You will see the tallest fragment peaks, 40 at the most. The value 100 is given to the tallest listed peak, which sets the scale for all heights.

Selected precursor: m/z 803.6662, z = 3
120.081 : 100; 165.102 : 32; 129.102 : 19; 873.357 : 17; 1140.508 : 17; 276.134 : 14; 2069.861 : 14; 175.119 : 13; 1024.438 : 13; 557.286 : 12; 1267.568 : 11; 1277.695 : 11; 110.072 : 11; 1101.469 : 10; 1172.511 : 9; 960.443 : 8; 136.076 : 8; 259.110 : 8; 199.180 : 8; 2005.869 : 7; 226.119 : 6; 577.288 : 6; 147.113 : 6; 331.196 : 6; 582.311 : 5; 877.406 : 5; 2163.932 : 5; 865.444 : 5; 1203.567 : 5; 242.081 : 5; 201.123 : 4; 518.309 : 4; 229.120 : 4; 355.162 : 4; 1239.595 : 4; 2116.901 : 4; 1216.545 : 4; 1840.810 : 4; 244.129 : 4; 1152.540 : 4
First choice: FQDNDEETVDKM(ox)EDDM(ox)FLR (uncertain, 60%)
Observed mass: 2407.977 Da
Interpreted peaks: 120.081 -> imm F, 175.119 -> y1, 259.110 -> b2-NH3, 276.134 -> b2, 518.309 -> y4-CH4SO, 582.311 -> y4, 877.406 -> y7-CH4SO, 1024.438 -> y8-CH4SO, 1152.540 -> y9-CH4SO, 1216.545 -> y9, 1267.568 -> y10-CH4SO, 2069.861 -> y17-CH4SO

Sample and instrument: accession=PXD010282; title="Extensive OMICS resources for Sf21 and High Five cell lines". The study covers Spodoptera frugiperda and Trichoplusia ni. Recorded for this sample: strain: Sf21; material: cells; extract: tryptic peptides, high pH reversed-phase prefractionated; method: MaxQuant Andromeda peak list, HCD FTMS. The digestion used trypsin. Fragment m/z values are singly charged equivalents where a charge could be assigned, and as recorded otherwise.